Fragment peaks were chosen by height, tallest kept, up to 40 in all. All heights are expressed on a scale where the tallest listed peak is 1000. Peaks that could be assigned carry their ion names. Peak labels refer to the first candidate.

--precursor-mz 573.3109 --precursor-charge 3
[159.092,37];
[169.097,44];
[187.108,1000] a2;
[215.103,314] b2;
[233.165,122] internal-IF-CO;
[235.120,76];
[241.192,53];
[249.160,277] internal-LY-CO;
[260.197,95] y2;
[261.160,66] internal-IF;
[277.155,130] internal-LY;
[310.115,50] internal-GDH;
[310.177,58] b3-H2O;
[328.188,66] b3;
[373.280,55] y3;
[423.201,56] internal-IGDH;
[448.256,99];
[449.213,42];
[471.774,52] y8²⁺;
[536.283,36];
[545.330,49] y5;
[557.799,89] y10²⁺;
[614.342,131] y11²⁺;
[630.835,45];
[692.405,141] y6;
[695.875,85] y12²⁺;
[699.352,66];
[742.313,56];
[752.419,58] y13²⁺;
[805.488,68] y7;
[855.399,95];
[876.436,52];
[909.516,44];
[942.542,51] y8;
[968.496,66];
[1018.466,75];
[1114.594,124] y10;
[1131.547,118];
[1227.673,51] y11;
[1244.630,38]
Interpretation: DVLYIGDHIFGDILK, 99%
Chemical formula: C81H124N18O23
Calculated mass: 1716.9087 Da
Share of listed intensity explained: 75%
Backbone bonds with an ion: 10 of 14
Measured neutral mass: 1716.911 Da
Order not fixed by the main ion series: D1-V2, G6-D7, G11-D12, L14-K15

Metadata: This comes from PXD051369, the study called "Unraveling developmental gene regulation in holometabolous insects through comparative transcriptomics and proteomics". Organism: Bombyx mori. Sample conditions: material: whole animal; time: pupa, day 3 post-pupation; stage: pupa. The protein sample was treated with trypsin for digestion. Spectra were recorded on Orbitrap Exploris 480 using HCD fragmentation.